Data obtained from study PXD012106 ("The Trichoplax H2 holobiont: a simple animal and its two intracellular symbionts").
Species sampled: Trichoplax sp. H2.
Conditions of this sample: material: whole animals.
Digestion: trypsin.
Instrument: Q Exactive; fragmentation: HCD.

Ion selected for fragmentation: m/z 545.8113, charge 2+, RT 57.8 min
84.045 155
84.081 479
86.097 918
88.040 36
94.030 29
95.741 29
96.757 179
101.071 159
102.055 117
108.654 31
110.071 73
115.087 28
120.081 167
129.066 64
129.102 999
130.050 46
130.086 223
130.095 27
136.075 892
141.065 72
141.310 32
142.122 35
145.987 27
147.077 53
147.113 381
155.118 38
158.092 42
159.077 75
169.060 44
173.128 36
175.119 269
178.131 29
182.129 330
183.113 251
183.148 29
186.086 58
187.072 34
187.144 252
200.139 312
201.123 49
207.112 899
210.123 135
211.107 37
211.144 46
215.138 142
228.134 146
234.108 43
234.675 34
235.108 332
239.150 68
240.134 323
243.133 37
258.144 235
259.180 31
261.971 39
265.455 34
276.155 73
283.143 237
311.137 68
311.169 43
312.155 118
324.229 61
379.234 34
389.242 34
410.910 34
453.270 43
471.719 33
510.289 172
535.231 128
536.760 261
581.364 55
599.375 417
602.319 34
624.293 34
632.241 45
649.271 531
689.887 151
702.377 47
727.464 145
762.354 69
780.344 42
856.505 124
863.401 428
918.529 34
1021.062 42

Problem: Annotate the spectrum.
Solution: y1 +K (147.113), y2 +E (276.155), y3 +I (389.242), y5 +PL (599.375), y6 +K (727.464), y7 +E (856.505), y8++ +Y (510.289), b2 +AY (235.108), b6 (702.377), y1-H2O (129.102), y1-NH3 (130.086), y2-H2O (258.144), y5-H2O (581.364), a2 (207.112), int. PLI (324.229), int. PLIE (453.270), imm. E-H2O (84.045), imm. K-NH3 (84.081), imm. L/I (86.097), imm. E (102.055), imm. Y (136.075)

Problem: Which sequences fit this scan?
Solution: AYEKPLIEK
Certainty: confident

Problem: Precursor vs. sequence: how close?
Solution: Compared with the calculated m/z (545.8108), the error amounts to +0.9 ppm.

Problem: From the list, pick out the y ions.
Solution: y1, y2, y3, y5, y6, y7 and y8.

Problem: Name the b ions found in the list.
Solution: b2 and b6.

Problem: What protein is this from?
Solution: Cyclic nucleotide-binding domain-containing protein (TRIADDRAFT_28339, B3S3K3, Trichoplax adhaerens), residues 315 to 323.